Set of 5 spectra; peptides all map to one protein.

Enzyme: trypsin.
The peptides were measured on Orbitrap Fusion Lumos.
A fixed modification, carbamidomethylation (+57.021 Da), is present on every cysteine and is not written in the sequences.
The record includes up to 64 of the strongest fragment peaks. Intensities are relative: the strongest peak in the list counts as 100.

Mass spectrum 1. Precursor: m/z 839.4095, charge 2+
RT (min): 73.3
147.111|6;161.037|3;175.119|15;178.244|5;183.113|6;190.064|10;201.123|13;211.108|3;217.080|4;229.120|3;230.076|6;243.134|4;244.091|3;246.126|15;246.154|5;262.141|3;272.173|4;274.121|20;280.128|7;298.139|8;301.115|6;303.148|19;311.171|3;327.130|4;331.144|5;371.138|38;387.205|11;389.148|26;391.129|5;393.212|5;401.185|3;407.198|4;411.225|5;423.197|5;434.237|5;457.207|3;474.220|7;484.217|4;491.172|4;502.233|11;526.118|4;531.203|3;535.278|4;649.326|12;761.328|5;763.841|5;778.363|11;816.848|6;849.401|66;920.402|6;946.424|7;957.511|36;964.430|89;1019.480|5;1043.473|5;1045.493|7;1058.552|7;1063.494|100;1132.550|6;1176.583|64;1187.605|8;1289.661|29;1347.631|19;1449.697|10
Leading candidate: EVCLLVDAENTSTAR
Conf.: secure, 99%
Runners-up: none
Fragment ions: 175.119: y1 | 201.123: a2 | 211.108: b2-H2O | 229.120: b2 | 244.091: EN internal | 246.126: CL-CO internal | 246.154: y2 | 274.121: CL internal | 371.138: b3-H2O | 387.205: CLL internal | 389.148: b3 | 434.237: y4 | 484.217: b4-H2O | 502.233: b4 | 535.278: y5 | 649.326: y6 | 761.328: y7-NH3 | 778.363: y7 | 849.401: y8 | 946.424: y9-H2O | 964.430: y9 | 1045.493: y10-H2O | 1063.494: y10 | 1176.583: y11 | 1289.661: y12 | 1449.697: y13

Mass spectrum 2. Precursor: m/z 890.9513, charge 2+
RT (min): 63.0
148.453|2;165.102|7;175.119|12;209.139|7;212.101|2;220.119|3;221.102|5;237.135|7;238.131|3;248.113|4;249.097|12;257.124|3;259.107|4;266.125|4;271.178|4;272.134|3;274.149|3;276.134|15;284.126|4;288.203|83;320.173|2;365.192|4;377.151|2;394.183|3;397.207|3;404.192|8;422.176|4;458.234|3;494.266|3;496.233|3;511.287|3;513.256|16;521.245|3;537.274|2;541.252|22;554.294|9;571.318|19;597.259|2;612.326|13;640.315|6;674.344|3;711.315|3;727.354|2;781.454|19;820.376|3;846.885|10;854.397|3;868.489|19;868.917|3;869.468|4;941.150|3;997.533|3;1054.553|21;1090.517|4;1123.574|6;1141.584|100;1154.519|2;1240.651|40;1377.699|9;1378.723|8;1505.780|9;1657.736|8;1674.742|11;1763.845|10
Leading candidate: FQQHVSGESPLPADLR
Conf.: secure, 99%
Runners-up: none
Fragment ions: 175.119: y1 | 209.139: HV-CO internal | 237.135: HV internal | 238.131: QH-CO internal | 257.124: QQ internal | 259.107: b2-NH3 | 266.125: QH internal | 271.178: y2-NH3 | 276.134: b2 | 284.126: PAD internal | 288.203: y2 | 365.192: QHV internal | 394.183: QQH internal | 397.207: LPAD internal | 404.192: b3 | 513.256: a4 | 541.252: b4 | 554.294: y5-NH3 | 571.318: y5 | 612.326: a5 | 640.315: b5 | 727.354: b6 | 781.454: y7 | 868.489: y8 | 997.533: y9 | 1054.553: y10 | 1123.574: y11-H2O | 1141.584: y11 | 1240.651: y12 | 1377.699: y13 | 1505.780: y14

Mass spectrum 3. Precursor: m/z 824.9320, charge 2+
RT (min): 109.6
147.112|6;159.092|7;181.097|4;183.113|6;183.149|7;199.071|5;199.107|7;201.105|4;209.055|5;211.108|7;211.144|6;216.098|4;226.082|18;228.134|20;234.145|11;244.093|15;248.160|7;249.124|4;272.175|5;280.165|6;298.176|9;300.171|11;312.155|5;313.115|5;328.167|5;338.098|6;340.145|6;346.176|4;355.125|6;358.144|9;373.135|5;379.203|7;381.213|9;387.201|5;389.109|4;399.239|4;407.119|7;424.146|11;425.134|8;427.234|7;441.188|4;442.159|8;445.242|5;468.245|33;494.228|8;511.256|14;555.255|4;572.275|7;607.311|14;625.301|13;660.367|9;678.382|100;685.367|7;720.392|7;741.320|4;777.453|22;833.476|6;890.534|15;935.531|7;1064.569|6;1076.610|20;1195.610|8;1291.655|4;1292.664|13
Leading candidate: ENESLWLVPISFSK
Conf.: secure, 99%
Runners-up: none
Fragment ions: 147.112: y1 | 159.092: W immonium | 183.149: PI-CO internal | 211.144: PI internal | 216.098: a2 | 226.082: b2-H2O | 234.145: y2 | 244.093: b2 | 272.175: LW-CO internal | 280.165: PIS-H2O internal | 298.176: PIS internal | 300.171: LW internal | 355.125: b3-H2O | 373.135: b3 | 381.213: y3 | 387.201: SLW internal | 399.239: WLV internal | 442.159: b4-H2O | 445.242: PISF internal | 468.245: y4 | 660.367: y6-H2O | 678.382: y6 | 741.320: b6-H2O | 777.453: y7 | 890.534: y8 | 1076.610: y9
Further peaks fit a co-eluting peptide: LNEPMETLILDMTK/2 at m/z 824.42, with 228.134: b2 | 248.160: y2 | 379.203: y3 | 494.228: y4 | 607.311: y5 | 720.392: y6 | 833.476: y7 | 1291.655: y11

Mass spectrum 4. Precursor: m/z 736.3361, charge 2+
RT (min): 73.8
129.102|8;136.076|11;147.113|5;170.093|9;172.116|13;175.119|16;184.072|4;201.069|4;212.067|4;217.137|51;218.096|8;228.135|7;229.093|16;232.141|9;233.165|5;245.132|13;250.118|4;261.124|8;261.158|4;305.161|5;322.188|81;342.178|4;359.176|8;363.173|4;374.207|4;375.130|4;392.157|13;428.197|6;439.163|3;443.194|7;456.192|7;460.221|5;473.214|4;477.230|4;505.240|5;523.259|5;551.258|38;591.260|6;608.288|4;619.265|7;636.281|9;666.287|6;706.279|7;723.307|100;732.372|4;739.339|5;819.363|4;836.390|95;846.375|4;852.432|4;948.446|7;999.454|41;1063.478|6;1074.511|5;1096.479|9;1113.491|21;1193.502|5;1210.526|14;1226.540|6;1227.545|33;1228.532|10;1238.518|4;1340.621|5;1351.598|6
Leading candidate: MLNNYIGDNDFR
Conf.: secure, 99%
Runners-up: none
Fragment ions: 136.076: Y immonium | 175.119: y1 | 217.137: a2 | 228.135: LN internal | 229.093: NN internal | 245.132: b2 | 305.161: y2-NH3 | 322.188: y2 | 342.178: LNN internal | 359.176: b3 | 392.157: NNY internal | 456.192: b4-NH3 | 473.214: b4 | 505.240: LNNY internal | 551.258: y4 | 608.288: a5 | 636.281: b5 | 666.287: y5 | 706.279: y6-NH3 | 723.307: y6 | 819.363: y7-NH3 | 836.390: y7 | 999.454: y8 | 1096.479: y9-NH3 | 1113.491: y9 | 1227.545: y10 | 1340.621: y11

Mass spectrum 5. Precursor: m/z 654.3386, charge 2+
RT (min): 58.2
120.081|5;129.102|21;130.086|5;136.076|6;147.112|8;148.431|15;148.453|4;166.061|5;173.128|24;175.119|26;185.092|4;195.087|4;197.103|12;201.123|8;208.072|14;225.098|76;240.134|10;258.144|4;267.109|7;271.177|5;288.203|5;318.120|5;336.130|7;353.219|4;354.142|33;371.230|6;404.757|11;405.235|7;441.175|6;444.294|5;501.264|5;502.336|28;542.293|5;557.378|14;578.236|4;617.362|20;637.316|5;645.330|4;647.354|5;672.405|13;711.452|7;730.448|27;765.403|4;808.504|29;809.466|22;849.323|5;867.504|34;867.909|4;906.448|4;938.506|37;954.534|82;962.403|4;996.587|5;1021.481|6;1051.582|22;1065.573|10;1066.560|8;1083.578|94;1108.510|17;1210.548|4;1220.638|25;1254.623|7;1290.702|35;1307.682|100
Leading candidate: SHESHLDTLLR
Conf.: secure, 99%
Runners-up: none
Fragment ions: 175.119: y1 | 197.103: a2 | 225.098: b2 | 267.109: HE internal | 271.177: y2-NH3 | 288.203: y2 | 336.130: b3-H2O | 354.142: b3 | 441.175: b4 | 502.336: y4 | 542.293: y9++ | 578.236: b5 | 617.362: y5 | 645.330: precursor-H2O++ | 730.448: y6 | 867.504: y7 | 954.534: y8 | 1065.573: y9-H2O | 1066.560: y9-NH3 | 1083.578: y9 | 1220.638: y10

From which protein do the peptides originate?
Aminopeptidase (g.39303, A0A1B6FHQ9, Cuerna arida).

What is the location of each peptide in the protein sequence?
EVCLLVDAENTSTAR (377-391), MLNNYIGDNDFR (496-507), ENESLWLVPISFSK (586-599), SHESHLDTLLR (747-757), FQQHVSGESPLPADLR (780-795).

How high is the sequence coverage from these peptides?
covered=68; length=964 residues; coverage=7%